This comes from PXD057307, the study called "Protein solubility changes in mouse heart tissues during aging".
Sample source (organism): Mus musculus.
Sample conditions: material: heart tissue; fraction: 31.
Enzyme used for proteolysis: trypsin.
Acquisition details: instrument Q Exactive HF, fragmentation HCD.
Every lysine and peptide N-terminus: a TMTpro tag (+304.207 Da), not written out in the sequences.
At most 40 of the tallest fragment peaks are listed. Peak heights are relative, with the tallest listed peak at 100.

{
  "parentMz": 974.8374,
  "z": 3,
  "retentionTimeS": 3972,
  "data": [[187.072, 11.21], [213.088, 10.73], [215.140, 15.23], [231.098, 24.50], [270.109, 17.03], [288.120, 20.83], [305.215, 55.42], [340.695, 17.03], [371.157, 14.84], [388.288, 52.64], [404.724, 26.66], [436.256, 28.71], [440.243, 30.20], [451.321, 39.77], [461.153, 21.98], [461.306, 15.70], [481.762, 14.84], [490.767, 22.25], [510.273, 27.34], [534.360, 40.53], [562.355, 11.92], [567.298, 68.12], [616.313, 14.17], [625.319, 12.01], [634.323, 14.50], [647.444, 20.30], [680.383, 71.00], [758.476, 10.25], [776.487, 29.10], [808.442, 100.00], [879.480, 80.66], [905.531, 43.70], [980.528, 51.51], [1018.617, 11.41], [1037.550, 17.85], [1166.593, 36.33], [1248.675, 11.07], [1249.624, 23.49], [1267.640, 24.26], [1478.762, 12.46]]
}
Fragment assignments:
451.321	y1 +K
436.256	b1 +M
567.298	b2 +M
680.383	b3 +L
808.442	b4 +Q
879.480	b5 +A
980.528	b6 +T
1037.550	b7 +G
1166.593	b8 +E
1267.640	b9 +T
534.360	y2-CH4SO
647.444	y3-CH4SO
776.487	y4-CH4SO
905.531	y5-CH4SO
1018.617	y6-CH4SO
1248.675	y8-CH4SO
1478.762	y10-CH4SO
1249.624	b9-H2O
187.072	internal-GE
213.088	internal-ET-H2O
215.140	internal-TI
231.098	internal-ET
270.109	internal-TGE-H2O
288.120	internal-TGE
461.153	internal-TEDD
305.215	cleaved tag
Best hit: MMLQATGETITEDDIEELM[+15.9949]K
Reliability: 90%
Modifications: oxidation on M19
Molecular formula: C111[13C]14H210N24[15N]4O44S3
Calculated monoisotopic mass: 2921.4569 Da
Precursor mass error: +11.4 ppm
Matched intensity: 76%
Backbone bonds with an ion: 10 of 19
Protein's organism: Mus musculus
Neutral mass: 2921.490 Da
Residues the ladder does not order: I10-M19